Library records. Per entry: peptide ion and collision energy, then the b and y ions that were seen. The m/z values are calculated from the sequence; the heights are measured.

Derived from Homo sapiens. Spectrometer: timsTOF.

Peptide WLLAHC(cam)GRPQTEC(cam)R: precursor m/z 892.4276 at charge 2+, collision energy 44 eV
335.150 100 y2
413.255 53 b3
838.403 49 b7
994.504 90 b8
1163.504 57 y9

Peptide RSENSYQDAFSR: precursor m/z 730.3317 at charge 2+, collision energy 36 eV
373.183 86 b3
480.257 74 y4
574.258 89 b5
865.380 42 b7
980.407 100 b8
1087.480 43 y9
1285.544 86 b11
1303.555 70 y11

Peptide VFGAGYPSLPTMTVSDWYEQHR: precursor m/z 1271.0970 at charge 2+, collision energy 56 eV
569.279 100 y4
595.287 91 b6
732.342 59 y5
779.372 97 b8
892.456 90 b9
918.422 10 y6
1219.549 62 y9
1649.738 10 y13

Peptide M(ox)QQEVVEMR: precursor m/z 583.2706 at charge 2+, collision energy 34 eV
306.159 50 y2
404.160 7 b3
435.202 100 y3
534.270 45 y4
633.339 77 y5
762.381 93 y6
890.440 7 y7

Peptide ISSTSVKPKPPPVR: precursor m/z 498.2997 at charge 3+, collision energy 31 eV
468.293 43 y4
565.346 34 y5
575.304 32 b6
646.888 47 y12 2+
693.441 34 y6
703.398 24 b7
790.493 100 y7
918.588 48 y8
928.546 72 b9

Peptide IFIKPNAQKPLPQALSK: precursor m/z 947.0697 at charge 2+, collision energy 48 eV
261.160 100 b2
374.244 47 b3
502.339 82 b4
546.325 95 y5
643.377 94 y6
713.434 15 b6
784.472 83 b7
853.514 77 y8
912.530 26 b8
1040.625 59 b9
1250.762 45 b11
1391.801 57 y13

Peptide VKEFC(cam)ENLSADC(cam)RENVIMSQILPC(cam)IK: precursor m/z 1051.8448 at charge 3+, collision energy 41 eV
517.280 49 y4
630.364 36 y5
664.312 21 b5
793.355 39 b6
805.359 73 b13 2+
871.507 21 y7
930.978 99 y15 2+
976.435 61 b16 2+
988.492 59 y16 2+
1020.482 10 b8
1089.579 21 y9
1098.498 55 b18 2+
1107.514 52 b9
1262.585 100 b21 2+
1319.127 72 b22 2+
1463.682 94 y24 2+

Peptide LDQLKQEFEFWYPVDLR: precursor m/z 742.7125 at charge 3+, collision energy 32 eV
288.203 23 y2
357.177 41 b3
381.711 38 y6 2+
566.288 45 b9 2+
599.351 35 y5
639.822 45 b10 2+
726.414 27 b6
732.862 100 b11 2+
762.414 24 y6
814.891 44 y12 2+
855.457 33 b7
948.494 23 y7
1002.525 24 b8

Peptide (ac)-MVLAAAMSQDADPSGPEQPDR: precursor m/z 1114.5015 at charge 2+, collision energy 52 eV
387.199 64 y3
515.257 73 y4
644.300 100 y5
741.353 43 y6
798.374 50 y7
817.395 45 b8
945.453 71 b9
982.459 71 y9

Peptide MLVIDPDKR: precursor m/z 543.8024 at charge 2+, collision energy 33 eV
245.132 28 b2
303.214 38 y2
344.200 10 b3
418.241 18 y3
515.294 100 y4
630.321 44 y5
743.405 36 y6
842.473 54 y7
955.557 24 y8